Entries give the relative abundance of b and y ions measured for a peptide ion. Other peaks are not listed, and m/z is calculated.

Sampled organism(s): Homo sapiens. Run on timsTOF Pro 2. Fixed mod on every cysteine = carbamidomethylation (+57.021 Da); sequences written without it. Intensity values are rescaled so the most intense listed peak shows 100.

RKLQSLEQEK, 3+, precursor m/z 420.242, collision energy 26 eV
276.155 27% (y2+)
285.203 30% (b2+)
307.193 26% (b5++)
363.735 60% (b6++)
398.287 36% (b3+)
404.214 10% (y3+)
428.256 59% (b7++)
492.285 21% (b8++)
526.346 14% (b4+)
533.257 100% (y4+)
613.378 14% (b5+)
646.341 10% (y5+)
726.462 25% (b6+)
733.373 27% (y6+)
855.505 38% (b7+)
861.431 26% (y7+)
983.563 14% (b8+)

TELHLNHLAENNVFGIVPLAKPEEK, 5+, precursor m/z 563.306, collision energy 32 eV
276.155 16% (y2+)
344.182 17% (b3+)
423.217 27% (b7++)
456.263 55% (y8++)
479.759 34% (b8++)
481.241 50% (b4+)
502.251 100% (y4+)
515.277 27% (b9++)
579.799 31% (b10++)
590.850 23% (y11++)
594.325 23% (b5+)
630.346 12% (y5+)
636.820 90% (b11++)
664.385 25% (y12++)
693.842 41% (b12++)
701.383 21% (y6+)
708.367 38% (b6+)
743.376 18% (b13++)
814.467 47% (y7+)
816.910 8% (b14++)
845.421 16% (b15++)
845.426 22% (b7+)
911.520 45% (y8+)
958.510 31% (b8+)
1010.588 20% (y9+)
1158.590 3% (b10+)
1272.633 4% (b11+)
1386.676 26% (b12+)

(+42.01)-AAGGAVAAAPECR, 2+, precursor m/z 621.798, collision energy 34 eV
299.135 23% (b4+)
469.241 74% (b6+)
540.278 23% (b7+)
561.245 41% (y4+)
611.315 100% (b8+)
632.282 47% (y5+)
703.319 36% (y6+)
774.356 38% (y7+)
873.425 37% (y8+)

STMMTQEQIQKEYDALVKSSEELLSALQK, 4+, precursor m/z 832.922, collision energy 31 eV
320.127 39% (b3+)
459.293 37% (y4+)
546.325 100% (y5+)
552.216 32% (b5+)
653.810 60% (b11++)
659.409 55% (y6+)
716.406 71% (y13++)
718.331 86% (b12++)
799.863 40% (b13++)
808.467 50% (y15++)
809.317 22% (b7+)
857.377 35% (b14++)
865.980 80% (y16++)
947.512 42% (y17++)
998.971 65% (b17++)
1012.033 98% (y18++)
1117.610 17% (y10+)
1178.518 15% (b10+)
1204.642 34% (y11+)
1279.094 50% (b22++)
1335.635 50% (b23++)

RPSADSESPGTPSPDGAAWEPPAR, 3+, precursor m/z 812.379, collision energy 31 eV
440.262 17% (y4+)
492.723 19% (b10++)
543.247 29% (b11++)
569.304 42% (y5+)
583.783 100% (y11++)
591.773 15% (b12++)
635.289 26% (b13++)
675.826 39% (y13++)
743.332 18% (b7+)
755.383 28% (y6+)
830.364 11% (b8+)
840.877 15% (b18++)
984.438 13% (b10+)
998.438 18% (b20++)
1069.506 7% (y10+)
1085.486 7% (b11+)
1166.559 18% (y11+)
1269.571 10% (b13+)
1350.644 10% (y13+)

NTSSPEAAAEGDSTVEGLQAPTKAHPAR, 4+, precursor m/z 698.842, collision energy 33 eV
439.254 48% (y8++)
480.268 73% (y4+)
595.344 7% (y11++)
623.854 100% (y12++)
687.294 48% (b7+)
688.376 74% (y13++)
737.910 88% (y14++)
758.332 73% (b8+)
788.434 52% (y15++)
831.950 61% (y16++)
877.500 45% (y8+)
889.463 41% (y17++)
917.974 60% (y18++)
948.537 43% (y9+)
1089.051 55% (y22++)

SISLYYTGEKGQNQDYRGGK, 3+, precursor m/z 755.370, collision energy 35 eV
288.155 53% (b3+)
401.239 41% (b4+)
417.257 38% (y4+)
564.303 24% (b5+)
580.320 53% (y5+)
625.815 32% (y11++)
690.337 44% (y12++)
695.347 16% (y6+)
718.847 37% (y13++)
721.352 37% (b13++)
769.371 77% (y14++)
823.406 20% (y7+)
828.414 27% (b7+)
850.903 100% (y15++)
924.426 26% (b16++)
932.435 90% (y16++)
937.449 23% (y8+)
988.977 32% (y17++)
1014.478 36% (b9+)
1032.493 43% (y18++)
1065.507 42% (y9+)
1122.529 4% (y10+)
1250.624 17% (y11+)
1436.688 23% (y13+)
1537.735 21% (y14+)

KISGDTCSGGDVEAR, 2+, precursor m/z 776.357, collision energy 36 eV
329.218 98% (b3+)
375.199 48% (y3+)
474.267 73% (y4+)
501.267 56% (b5+)
589.294 52% (y5+)
602.314 83% (b6+)
646.315 73% (y6+)
703.337 100% (y7+)
762.345 55% (b7+)
790.369 69% (y8+)
849.377 27% (b8+)
950.400 23% (y9+)
1051.447 88% (y10+)
1078.447 21% (b11+)
1166.474 63% (y11+)
1223.496 70% (y12+)
1306.558 35% (b13+)
1310.528 42% (y13+)
1423.612 24% (y14+)

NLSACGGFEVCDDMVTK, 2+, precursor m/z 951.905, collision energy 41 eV
315.166 80% (b3+)
478.269 70% (y4+)
546.234 84% (b5+)
603.255 24% (b6+)
807.345 57% (b8+)
868.354 100% (y7+)
967.422 44% (y8+)
1035.456 28% (b10+)
1096.465 9% (y9+)
1243.533 28% (y10+)
1357.576 18% (y12+)
1675.676 43% (y15+)